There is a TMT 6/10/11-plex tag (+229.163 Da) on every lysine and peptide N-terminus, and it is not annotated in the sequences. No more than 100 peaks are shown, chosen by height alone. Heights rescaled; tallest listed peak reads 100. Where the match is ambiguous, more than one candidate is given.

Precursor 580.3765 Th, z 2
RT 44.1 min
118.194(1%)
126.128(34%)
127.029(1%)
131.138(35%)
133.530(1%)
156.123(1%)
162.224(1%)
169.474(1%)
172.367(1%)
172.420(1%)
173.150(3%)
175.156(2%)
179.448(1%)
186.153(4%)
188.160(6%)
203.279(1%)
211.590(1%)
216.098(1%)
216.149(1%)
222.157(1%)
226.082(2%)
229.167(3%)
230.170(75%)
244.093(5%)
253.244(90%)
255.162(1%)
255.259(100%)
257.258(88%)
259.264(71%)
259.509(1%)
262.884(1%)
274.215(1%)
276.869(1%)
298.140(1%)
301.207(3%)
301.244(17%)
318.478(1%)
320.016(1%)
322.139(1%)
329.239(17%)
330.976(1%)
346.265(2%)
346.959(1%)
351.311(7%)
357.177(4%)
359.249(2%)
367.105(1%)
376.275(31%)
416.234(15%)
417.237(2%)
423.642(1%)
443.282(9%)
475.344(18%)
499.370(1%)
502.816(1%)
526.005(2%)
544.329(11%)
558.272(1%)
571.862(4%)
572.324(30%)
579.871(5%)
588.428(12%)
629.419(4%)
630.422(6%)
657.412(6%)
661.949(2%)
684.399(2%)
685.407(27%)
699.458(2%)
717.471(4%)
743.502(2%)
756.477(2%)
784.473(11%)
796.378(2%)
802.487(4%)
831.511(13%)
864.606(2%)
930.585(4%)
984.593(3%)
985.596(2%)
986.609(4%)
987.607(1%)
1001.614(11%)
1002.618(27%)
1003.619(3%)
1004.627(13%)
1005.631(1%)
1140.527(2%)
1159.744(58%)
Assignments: {"126.128": "tag reporter", "131.138": "tag reporter", "226.082": "int GGE-H2O", "230.170": "intact tag", "244.093": "int GGE", "301.244": "a1+", "329.239": "b1+", "357.177": "int GGEI", "359.249": "y1-NH3+", "376.275": "y1+", "443.282": "b3+", "475.344": "y2+", "544.329": "a4+", "571.862": "parent-NH3++", "572.324": "b4+", "588.428": "y3+", "657.412": "a5+", "685.407": "b5+", "699.458": "y4-H2O+", "717.471": "y4+", "756.477": "y5-H2O+", "784.473": "b6+", "831.511": "y6+", "1159.744": "parent+"}
Assignment: VGGEIVK (probable)
PTMs: only the fixed ones; Molecular formula: C47[13C]8H96N10[15N]2O14; Theoretical neutral mass: 1158.7378 Da; Bonds covered: 5 of 6; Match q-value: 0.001; From protein: Uncharacterized protein (KIW84_014415, A0A9D5GZA2); Observed mass: 1158.738 Da; Residues the ladder does not order: none

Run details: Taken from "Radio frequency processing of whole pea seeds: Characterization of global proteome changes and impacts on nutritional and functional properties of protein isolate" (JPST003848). Taxon: Lathyrus oleraceus subsp. oleraceus. Digestion enzyme: trypsin. The data come from Q Exactive.